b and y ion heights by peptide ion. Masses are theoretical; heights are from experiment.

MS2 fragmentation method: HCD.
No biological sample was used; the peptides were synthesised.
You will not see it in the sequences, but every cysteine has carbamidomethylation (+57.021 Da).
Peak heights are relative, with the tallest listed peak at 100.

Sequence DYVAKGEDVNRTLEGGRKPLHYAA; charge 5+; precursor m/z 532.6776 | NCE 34
161.0921  36 y2
279.0975  82 b2
324.1554  20 y3
378.1660  8 b3
400.2158  2 y11 3+
461.2143  8 y4
471.5930  3 y13 3+
478.2773  4 y8 2+
506.7880  12 y9 2+
523.6267  4 y14 3+
535.2987  21 y10 2+
561.6411  10 y15 3+
594.6638  20 y16 3+
599.8200  7 y11 2+
633.0062  28 y17 3+
656.3621  24 y12 2+
671.3511  10 y6
676.0203  8 y18 3+
695.0275  100 y19 3+
696.0274  29 b19 3+
706.8859  7 y13 2+
737.7258  41 y20 3+
761.4048  19 y21 3+
949.0056  4 y17 2+
1042.0376  7 y19 2+

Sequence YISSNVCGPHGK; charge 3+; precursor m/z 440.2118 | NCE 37
147.1128  21 y1
204.1343  39 y2
277.1547  16 b2
328.1527  8 y6 2+
341.1932  33 y3
364.1867  4 b3
377.6869  5 y7 2+
438.2459  22 y4
495.2674  63 y5
521.7404  3 y10 2+
655.2980  100 y6
754.3665  35 y7
868.4094  17 y8
955.4414  12 y9
1042.4735  11 y10

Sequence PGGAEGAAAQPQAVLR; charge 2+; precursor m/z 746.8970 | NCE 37
155.0815  53 b2
175.1190  55 y1
212.1030  97 b3
283.1401  70 b4
288.2030  10 y2
387.2714  8 y3
412.1827  34 b5
458.3085  8 y4
469.2041  10 b6
540.2413  17 b7
586.3671  5 y5
611.2784  11 b8
682.3155  4 b9
683.4199  100 y6
810.3741  7 b10
811.4785  30 y7
882.5156  66 y8
953.5527  78 y9
1024.5898  31 y10
1081.6113  91 y11
1210.6538  37 y12
1281.6909  9 y13
1338.7124  14 y14
1395.7339  31 y15